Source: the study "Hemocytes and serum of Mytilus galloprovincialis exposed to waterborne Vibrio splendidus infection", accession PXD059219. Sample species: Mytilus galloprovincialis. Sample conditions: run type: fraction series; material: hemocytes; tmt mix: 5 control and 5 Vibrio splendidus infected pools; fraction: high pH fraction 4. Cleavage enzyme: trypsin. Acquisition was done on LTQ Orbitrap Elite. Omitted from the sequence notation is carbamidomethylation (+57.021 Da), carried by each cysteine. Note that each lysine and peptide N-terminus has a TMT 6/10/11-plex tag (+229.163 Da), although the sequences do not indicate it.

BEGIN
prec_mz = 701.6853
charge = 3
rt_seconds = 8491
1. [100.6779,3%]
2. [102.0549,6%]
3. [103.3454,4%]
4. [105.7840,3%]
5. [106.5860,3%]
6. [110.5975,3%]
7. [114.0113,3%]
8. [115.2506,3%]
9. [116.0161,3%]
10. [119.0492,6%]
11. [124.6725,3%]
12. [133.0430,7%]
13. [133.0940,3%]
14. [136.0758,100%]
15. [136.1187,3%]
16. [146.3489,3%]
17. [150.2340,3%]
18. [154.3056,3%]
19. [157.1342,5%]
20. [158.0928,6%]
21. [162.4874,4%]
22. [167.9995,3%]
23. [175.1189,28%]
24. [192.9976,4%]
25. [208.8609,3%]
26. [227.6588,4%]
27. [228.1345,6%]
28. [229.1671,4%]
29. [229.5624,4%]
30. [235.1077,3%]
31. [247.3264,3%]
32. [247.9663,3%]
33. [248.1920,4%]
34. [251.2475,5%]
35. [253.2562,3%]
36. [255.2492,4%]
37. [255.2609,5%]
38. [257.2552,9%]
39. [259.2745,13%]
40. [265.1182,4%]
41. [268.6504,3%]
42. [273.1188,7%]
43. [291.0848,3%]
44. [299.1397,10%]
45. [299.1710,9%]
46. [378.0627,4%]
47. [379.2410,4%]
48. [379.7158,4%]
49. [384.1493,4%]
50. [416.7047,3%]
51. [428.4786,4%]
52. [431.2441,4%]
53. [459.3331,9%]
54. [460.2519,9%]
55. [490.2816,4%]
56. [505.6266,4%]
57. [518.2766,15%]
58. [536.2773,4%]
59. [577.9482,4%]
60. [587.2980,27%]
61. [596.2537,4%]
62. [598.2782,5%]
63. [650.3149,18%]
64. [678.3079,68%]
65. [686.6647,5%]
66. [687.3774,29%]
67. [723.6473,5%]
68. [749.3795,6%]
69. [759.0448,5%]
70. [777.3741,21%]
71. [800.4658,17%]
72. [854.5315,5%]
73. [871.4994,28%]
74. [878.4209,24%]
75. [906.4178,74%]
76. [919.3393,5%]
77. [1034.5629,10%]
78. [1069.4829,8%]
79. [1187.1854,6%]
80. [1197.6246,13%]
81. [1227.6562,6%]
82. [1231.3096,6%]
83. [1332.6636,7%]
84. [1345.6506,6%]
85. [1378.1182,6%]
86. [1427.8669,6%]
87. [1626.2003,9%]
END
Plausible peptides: {"GSGSCVEYYAIVQAVDR": 0.99}
PTMs: only the fixed ones; Monoisotopic mass: 2102.0305 Da; Error: +1.7 ppm; Matched intensity: 63%; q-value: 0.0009; Protein match: Integrin alpha 8 (MGAL_10B061262, A0A8B6HS10); Residues: 575-591; Residues whose order the peaks leave open: G1-G3, V12-Q13, A14-D16
Labelled peaks:
102.05: imm E
133.04: imm C(cam)
136.08: imm Y
158.09: y1-NH3
175.12: y1
228.13: internal-VQ
235.11: internal-YA
273.12: y2-NH3
299.17: internal-VQA
431.24: b3
460.25: y4
490.28: a4
518.28: b4
650.31: a5
678.31: b5
687.38: y6
749.38: a6
777.37: b6
800.47: y7
871.50: y8
878.42: a7
906.42: b7
1034.56: y9
1069.48: b8
1197.62: y10